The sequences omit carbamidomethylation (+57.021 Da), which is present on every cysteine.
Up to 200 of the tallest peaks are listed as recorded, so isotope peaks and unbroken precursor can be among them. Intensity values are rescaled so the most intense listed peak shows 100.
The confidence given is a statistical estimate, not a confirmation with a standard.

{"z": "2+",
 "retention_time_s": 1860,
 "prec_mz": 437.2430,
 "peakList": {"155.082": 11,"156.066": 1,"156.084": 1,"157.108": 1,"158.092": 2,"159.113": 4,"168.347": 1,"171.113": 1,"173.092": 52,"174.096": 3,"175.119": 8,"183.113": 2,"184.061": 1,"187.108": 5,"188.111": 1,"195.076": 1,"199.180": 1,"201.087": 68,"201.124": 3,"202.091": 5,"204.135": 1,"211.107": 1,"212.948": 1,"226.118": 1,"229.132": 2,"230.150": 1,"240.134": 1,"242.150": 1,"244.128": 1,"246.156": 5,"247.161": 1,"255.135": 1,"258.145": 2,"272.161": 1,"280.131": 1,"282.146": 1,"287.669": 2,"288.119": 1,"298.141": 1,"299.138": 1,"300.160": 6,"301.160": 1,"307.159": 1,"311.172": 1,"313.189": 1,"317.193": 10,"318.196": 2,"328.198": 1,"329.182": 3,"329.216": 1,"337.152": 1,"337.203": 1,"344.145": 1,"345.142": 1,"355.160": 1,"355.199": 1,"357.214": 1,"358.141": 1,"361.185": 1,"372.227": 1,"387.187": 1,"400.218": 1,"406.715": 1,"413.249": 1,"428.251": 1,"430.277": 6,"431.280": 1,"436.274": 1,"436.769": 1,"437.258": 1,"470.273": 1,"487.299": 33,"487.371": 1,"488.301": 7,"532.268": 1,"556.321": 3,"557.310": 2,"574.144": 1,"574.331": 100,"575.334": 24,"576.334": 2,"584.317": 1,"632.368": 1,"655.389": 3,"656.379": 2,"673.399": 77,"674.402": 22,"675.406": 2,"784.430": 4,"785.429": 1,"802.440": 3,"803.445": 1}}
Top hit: AEVSGLAAR
ID confidence: firm
Modifications: none
Molecular formula: C36H64N12O13
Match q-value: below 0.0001
Protein: Putative L-lysine 2,3-aminomutase aq_1632 (aq_1632, O67554)
Marked peaks: 574.33 = y6; 673.40 = y7; 201.09 = b2; 173.09 = a2; 487.30 = y5; 575.33 = y6 iso1; 674.40 = y7 iso1; 317.19 = y3; 175.12 = y1; 488.30 = y5 iso1; 430.28 = y4; 187.11 = internal-VS; 246.16 = y2; 202.09 = b2 iso1; 784.43 = y8-H2O; 159.11 = internal-VS-CO; 655.39 = y7-H2O; 556.32 = y6-H2O; 174.10 = a2 iso1; 329.18 = internal-SGLA; 802.44 = y8; 258.15 = internal-SGL; 576.33 = y6 iso2; 229.13 = y2-NH3; 656.38 = y7-NH3; 158.09 = y1-NH3; 675.41 = y7 iso2; 318.20 = y3 iso1; 287.67 = y6++; 387.19 = b4; 337.20 = y7++; 470.27 = y5-NH3; 242.15 = internal-GLA; 803.45 = y8 iso1; 431.28 = y4 iso1; 272.16 = a3; 244.13 = internal-VSG; 785.43 = y8-H2O iso1; 226.12 = internal-VSG-H2O; 413.25 = y4-NH3; 328.20 = y7-H2O++; 357.21 = internal-VSGL; 171.11 = internal-GL; 282.15 = b3-H2O; 247.16 = y2 iso1; 313.19 = internal-GLAA; 157.11 = y1-H2O; 188.11 = internal-VS iso1; 240.13 = internal-SGL-H2O

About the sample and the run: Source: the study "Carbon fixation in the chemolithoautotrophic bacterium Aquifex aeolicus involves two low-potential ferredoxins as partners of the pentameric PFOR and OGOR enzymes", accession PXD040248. Species: Aquifex aeolicus. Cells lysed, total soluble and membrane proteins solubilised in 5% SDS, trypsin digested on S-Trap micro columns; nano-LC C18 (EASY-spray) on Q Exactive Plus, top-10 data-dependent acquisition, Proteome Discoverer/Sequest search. Sample details: strain: VF5; material: cells; medium: SME mineral medium with H2/CO2 and thiosulfate; time: late exponential phase; extract: soluble fraction. Protease: trypsin. The fragments were produced by HCD.